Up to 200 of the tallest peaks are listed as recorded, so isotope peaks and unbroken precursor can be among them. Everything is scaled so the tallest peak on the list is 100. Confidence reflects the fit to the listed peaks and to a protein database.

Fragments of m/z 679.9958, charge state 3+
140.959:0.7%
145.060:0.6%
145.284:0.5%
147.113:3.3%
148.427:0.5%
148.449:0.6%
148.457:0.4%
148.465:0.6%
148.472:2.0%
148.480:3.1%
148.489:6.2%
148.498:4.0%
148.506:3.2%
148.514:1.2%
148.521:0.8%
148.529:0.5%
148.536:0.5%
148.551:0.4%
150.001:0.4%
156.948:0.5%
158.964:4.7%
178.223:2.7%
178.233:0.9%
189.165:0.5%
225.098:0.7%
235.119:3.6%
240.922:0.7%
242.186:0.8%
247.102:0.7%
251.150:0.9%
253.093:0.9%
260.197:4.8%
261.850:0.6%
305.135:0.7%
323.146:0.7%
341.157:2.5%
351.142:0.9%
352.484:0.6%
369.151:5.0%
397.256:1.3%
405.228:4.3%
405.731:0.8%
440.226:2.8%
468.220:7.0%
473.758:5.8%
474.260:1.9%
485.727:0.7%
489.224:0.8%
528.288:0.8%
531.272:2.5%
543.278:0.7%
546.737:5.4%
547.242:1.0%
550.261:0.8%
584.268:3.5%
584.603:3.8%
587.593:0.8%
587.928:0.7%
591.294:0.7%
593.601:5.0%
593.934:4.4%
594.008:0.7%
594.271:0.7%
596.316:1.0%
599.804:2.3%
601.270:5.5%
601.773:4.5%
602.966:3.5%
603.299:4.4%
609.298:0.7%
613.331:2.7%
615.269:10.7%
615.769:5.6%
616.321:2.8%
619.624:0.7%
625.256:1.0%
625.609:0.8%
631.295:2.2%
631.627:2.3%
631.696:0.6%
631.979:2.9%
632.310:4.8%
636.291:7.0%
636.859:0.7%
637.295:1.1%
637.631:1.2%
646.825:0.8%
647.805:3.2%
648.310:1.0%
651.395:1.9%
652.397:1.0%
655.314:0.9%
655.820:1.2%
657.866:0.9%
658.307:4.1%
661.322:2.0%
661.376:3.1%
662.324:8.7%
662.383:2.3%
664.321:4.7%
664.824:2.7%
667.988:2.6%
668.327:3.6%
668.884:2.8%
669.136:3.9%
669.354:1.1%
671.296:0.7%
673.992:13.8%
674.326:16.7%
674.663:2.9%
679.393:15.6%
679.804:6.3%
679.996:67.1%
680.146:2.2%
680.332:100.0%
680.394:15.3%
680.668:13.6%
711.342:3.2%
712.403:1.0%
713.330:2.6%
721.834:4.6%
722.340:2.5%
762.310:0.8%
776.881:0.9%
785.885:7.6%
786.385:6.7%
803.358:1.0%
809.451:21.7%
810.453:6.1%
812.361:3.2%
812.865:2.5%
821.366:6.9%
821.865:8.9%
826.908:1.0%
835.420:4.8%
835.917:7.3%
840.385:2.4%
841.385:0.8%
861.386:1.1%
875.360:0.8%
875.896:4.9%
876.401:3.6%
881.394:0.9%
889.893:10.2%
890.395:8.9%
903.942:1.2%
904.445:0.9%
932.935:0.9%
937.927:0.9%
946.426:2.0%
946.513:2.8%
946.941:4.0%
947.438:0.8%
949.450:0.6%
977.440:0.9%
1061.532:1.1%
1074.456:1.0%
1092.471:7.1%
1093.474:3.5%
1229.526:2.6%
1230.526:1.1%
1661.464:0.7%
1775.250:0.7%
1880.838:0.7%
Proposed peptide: GSSHVKDEHDHPVSEHLK
Conf.: high, 99%
Mods: none | Molecular formula: C86H132N28O30 | Calculated monoisotopic mass: 2036.9664 Da | Error: -0.4 ppm | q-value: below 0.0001 | Species: Mus musculus | Precursor neutral mass: 2036.966 Da
Assigned peaks: 145.060 -> b2, 147.113 -> y1, 225.098 -> int SH, 235.119 -> int HP, 242.186 -> y2-H2O, 251.150 -> int HL, 253.093 -> int HD, 260.197 -> y2, 341.157 -> a4, 351.142 -> b4-H2O, 369.151 -> b4, 397.256 -> y3, 405.228 -> y7++, 405.731 -> y7++ isotope, 440.226 -> a5, 468.220 -> b5, 473.758 -> y8++, 474.260 -> y8++ isotope, 489.224 -> b9++, 531.272 -> y9++, 546.737 -> b10++, 547.242 -> b10++ isotope, 550.261 -> int PVSEH, 591.294 -> y10-NH3++, 596.316 -> b6, 599.804 -> y10++, 602.966 -> y15+++, 603.299 -> y15+++ isotope, 613.331 -> y5, 615.269 -> b11++, 615.769 -> b11++ isotope, 631.979 -> y16+++, 632.310 -> y16+++ isotope, 655.314 -> y11-H2O++, 655.820 -> y11-H2O++ isotope, 664.321 -> y11++, 664.824 -> y11++ isotope, 673.992 -> prec-H2O+++, 674.326 -> prec-H2O+++ isotope, 674.663 -> prec-H2O+++ 2nd isotope, 679.996 -> prec+++, 680.332 -> prec+++ isotope, 680.668 -> prec+++ 2nd isotope, 711.342 -> b7, 712.403 -> y6, 713.330 -> b13++, 721.834 -> y12++, 722.340 -> y12++ isotope, 776.881 -> y13-H2O++, 785.885 -> y13++, 786.385 -> y13++ isotope, 809.451 -> y7, 810.453 -> y7 isotope, 812.361 -> b15-H2O++, 812.865 -> b15-H2O++ isotope, 821.366 -> b15++, 821.865 -> b15++ isotope, 826.908 -> y14-NH3++, 835.420 -> y14++, 835.917 -> y14++ isotope, 840.385 -> b8, 841.385 -> b8 isotope, 889.893 -> b16++, 890.395 -> b16++ isotope, 903.942 -> y15++, 904.445 -> y15++ isotope, 937.927 -> b17-NH3++, 946.513 -> y8, 949.450 -> a9, 977.440 -> b9, 1061.532 -> y9, 1074.456 -> b10-H2O, 1092.471 -> b10, 1093.474 -> b10 isotope, 1229.526 -> b11, 1230.526 -> b11 isotope

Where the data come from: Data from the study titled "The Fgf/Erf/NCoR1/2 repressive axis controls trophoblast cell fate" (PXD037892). Species of origin: Mus musculus. The study asks how Fgf/Erk signalling inhibition in mouse trophoblast stem cells turns the repressor Erf into a partner of the NCoR1/2 co-repressor complex to drive differentiation. Flag-tagged Erf or Tbl1x was pulled down from nuclear extracts of PD0325901-treated cells and interactors were identified by mass spectrometry. These two runs are Tbl1x-3xFlag pull-downs after PD treatment. Sample details: strain: TSGFP trophoblast stem cell line; material: trophoblast stem cells; genotype: Tbl1x-3xFlag overexpression; treatment: PD0325901; dose: 3 µM; extract: anti-FLAG co-immunoprecipitation of nuclear extract, on-bead digest; method: Orbitrap Fusion Lumos. Digestion protease: trypsin. Fragmented using HCD.